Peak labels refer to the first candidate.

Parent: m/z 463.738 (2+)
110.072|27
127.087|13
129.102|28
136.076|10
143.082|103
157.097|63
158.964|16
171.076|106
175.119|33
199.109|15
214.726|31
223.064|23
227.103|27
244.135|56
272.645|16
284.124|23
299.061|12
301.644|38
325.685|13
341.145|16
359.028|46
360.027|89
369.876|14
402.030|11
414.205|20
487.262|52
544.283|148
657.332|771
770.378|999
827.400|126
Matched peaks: [(175.12, "y1+"), (487.26, "y5+"), (244.14, "y5++"), (544.28, "y6+"), (272.65, "y6++"), (657.33, "y7+"), (770.38, "y8+"), (827.40, "y9+"), (414.21, "y9++"), (157.10, "b2+"), (129.10, "a2+"), (143.08, "GP(ox)-CO internal"), (171.08, "GP(ox) internal"), (199.11, "P(ox)P(ox)-CO internal"), (227.10, "P(ox)P(ox) internal"), (284.12, "GP(ox)P(ox) internal"), (341.15, "GP(ox)P(ox)G internal")]
Likeliest peptide: VGP(ox)P(ox)GPAGSR (probable)
PTMs: oxidation on P3 and oxidation on P4
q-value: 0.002

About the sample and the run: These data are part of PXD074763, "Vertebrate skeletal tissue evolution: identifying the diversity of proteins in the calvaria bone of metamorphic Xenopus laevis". This one is from Xenopus laevis. The sample: material: calvaria bone (frontoparietal); time: stage NF60 (metamorphic tadpole). Proteins were subjected to digestion with trypsin. The data come from Q Exactive HF-X. These are deconvoluted peaks, so an ion of higher charge, the precursor included, can appear at its 1+ m/z.